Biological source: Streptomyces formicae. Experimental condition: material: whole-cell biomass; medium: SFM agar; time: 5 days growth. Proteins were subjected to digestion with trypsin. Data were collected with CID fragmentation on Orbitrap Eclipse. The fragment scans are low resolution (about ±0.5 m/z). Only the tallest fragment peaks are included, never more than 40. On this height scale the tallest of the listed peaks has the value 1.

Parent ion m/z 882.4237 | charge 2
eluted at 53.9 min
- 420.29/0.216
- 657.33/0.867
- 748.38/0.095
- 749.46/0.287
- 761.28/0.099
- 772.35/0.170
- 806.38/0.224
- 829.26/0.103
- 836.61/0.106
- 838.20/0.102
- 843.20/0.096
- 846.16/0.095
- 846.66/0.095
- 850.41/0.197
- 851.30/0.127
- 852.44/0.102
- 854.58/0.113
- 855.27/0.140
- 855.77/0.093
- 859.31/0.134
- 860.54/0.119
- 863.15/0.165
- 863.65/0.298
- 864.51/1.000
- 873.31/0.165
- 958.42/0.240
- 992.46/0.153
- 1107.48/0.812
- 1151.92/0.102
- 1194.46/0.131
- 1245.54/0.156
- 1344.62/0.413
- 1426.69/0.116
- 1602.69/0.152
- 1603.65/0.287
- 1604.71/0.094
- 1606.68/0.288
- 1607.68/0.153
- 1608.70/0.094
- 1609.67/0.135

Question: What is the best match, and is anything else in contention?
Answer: [TMTpro]-DVSAEGEDGYVYR - 99%

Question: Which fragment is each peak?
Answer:
420.29  b(1)+
657.33  y(5)+
772.35  y(6)+
806.38  b(5)+
873.31  parent-H2O++
958.42  y(8)+
992.46  b(7)+
1107.48  b(8)+
1245.54  y(11)+
1344.62  y(12)+
1426.69  b(11)+

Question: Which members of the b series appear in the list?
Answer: b1, b5, b7, b8 and b11.

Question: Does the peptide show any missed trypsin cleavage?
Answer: No missed sites.

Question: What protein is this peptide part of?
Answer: SgaA (KY5_0274, A0A291Q127), residues 276 to 288.

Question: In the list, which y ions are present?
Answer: y5, y6, y8, y11 and y12.